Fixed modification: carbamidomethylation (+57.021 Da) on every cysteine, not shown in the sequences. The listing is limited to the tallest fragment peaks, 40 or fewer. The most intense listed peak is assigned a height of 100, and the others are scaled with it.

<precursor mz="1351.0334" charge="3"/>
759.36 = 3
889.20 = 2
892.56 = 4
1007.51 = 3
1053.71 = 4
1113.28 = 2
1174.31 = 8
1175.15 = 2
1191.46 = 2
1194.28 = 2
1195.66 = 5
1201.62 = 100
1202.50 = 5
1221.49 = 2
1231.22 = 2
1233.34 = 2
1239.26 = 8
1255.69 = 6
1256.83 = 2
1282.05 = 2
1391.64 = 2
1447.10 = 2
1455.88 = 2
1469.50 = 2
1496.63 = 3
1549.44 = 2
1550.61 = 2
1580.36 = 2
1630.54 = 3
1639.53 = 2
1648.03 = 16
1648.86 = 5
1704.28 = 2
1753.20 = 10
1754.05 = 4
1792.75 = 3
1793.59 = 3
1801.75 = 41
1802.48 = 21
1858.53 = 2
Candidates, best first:
1. STFLPPLPTSVQNLAHPPEVVLTDFQTLDGSQYNPVK via the M+1 peak [70%]
2. STFLPPLPTSVQNLAHPPEVVLTDFQ[Deamidated]TLDGSQYNPVK [10%]
Matched peaks, taking the likeliest candidate: y8 at 892.56 | y9 at 1007.51 | y21++ at 1174.31 | y33+++ at 1201.62 | y34+++ at 1239.26 | y26++ at 1455.88 | y30++ at 1648.03 | y32++ at 1753.20 | y33++ at 1801.75

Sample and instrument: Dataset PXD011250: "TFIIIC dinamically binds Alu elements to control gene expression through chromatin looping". The sample was prepared from Homo sapiens. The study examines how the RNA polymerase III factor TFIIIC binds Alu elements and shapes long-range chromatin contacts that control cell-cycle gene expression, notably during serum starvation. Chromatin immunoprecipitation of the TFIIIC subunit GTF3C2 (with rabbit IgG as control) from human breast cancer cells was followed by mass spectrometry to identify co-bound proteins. Proteins were digested with trypsin. Instrument used: LTQ Orbitrap Velos. Fragmentation used: CID. MS2 resolution: low (0.5 m/z tolerance).